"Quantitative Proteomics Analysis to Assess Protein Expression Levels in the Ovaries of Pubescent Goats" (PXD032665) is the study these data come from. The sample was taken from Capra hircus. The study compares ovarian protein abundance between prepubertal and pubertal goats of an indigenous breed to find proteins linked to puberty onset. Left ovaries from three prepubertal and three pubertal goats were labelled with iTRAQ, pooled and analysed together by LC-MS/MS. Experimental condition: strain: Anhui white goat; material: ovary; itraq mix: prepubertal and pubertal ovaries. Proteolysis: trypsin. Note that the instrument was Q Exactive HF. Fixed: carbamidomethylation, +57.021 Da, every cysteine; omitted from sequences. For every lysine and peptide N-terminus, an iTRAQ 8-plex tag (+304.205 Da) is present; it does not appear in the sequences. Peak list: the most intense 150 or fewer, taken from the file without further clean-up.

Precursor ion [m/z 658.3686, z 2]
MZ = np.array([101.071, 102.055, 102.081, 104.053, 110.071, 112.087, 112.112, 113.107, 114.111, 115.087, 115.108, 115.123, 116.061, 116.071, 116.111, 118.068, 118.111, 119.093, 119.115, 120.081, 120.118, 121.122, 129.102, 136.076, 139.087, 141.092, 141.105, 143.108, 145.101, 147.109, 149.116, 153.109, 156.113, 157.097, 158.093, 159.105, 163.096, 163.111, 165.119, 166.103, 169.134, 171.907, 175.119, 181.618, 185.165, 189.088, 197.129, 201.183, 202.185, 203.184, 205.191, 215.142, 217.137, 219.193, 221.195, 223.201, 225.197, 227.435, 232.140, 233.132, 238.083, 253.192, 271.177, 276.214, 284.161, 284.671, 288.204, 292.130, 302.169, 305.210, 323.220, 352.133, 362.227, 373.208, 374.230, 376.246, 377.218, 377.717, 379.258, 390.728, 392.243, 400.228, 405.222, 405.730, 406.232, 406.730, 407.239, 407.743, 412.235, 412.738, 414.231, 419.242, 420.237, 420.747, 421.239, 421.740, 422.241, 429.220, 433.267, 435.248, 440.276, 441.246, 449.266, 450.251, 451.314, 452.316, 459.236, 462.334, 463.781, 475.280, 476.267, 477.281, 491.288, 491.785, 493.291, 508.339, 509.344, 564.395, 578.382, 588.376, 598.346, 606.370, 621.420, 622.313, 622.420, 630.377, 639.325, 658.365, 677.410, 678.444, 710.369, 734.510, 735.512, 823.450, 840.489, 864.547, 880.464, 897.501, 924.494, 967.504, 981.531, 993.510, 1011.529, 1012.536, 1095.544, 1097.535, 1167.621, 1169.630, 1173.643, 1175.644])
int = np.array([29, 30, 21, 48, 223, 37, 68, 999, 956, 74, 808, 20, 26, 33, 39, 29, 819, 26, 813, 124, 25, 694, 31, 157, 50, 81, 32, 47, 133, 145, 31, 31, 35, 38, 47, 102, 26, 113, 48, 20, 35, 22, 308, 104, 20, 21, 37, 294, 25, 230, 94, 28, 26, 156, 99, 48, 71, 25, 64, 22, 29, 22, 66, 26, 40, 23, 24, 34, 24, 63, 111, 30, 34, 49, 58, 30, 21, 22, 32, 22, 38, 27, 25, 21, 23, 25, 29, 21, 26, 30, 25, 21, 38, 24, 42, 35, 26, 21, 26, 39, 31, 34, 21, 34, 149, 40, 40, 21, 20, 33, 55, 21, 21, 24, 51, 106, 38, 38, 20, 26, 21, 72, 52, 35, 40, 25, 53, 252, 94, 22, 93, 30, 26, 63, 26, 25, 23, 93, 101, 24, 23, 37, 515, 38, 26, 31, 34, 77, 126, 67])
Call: STLAYGMLR (confidence 99%)
Molecular formula: C51[13C]7H98N15[15N]O16S
Error: -3.5 ppm
Cleavages seen: 8 of 8
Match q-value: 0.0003
Neutral mass: 1314.723 Da
Explained peaks: 104.053 imm. M, 112.087 imm. R-NH3, 113.107 tag reporter, 114.111 tag reporter, 115.108 tag reporter, 116.111 tag reporter, 118.111 tag reporter, 119.115 tag reporter, 120.118 tag reporter, 121.122 tag reporter, 136.076 imm. Y, 158.093 y1-NH3, 175.119 y1, 271.177 y2-NH3, 288.204 y2, 292.130 int. AYG, 305.210 intact tag, 352.133 int. YGM, 392.243 b1, 412.235 y7++, 419.242 y3, 459.236 y4-NH3, 475.280 b2-H2O, 476.267 y4, 493.291 b2, 578.382 a3, 588.376 b3-H2O, 606.370 b3, 622.313 y5-NH3, 639.325 y5, 677.410 b4, 710.369 y6, 823.450 y7, 840.489 b5, 897.501 b6, 924.494 y8